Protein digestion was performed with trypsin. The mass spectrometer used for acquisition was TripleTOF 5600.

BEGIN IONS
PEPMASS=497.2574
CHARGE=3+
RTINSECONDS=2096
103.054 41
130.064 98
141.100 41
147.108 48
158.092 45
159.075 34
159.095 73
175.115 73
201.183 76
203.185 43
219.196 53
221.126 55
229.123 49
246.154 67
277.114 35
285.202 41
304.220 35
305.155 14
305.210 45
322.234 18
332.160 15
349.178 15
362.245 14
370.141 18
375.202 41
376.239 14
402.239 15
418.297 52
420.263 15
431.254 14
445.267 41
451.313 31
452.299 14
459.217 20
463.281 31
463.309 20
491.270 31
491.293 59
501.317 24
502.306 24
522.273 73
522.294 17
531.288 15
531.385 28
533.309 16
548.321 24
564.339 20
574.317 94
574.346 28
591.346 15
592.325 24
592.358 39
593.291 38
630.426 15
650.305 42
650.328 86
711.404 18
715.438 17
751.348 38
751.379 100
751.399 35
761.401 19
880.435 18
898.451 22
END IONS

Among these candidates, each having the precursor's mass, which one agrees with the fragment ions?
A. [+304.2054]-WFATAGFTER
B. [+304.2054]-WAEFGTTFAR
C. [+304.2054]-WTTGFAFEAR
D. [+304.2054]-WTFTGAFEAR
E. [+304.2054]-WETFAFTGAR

(D)

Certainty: confident, 99%
Interpreted peaks: 158.092 = y1-NH3+, 175.115 = y1+, 229.123 = y2-NH3+, 246.154 = y2+, 305.210 = whole tag, 375.202 = y3+, 463.309 = a1+, 491.270 = p-H2O+++, 491.293 = b1+, 522.273 = y4+, 564.339 = a2+, 574.317 = b2-H2O+, 592.325 = b2+, 593.291 = y5+, 650.328 = y6+, 711.404 = a3+, 751.379 = y7+, 880.435 = y8-H2O+, 898.451 = y8+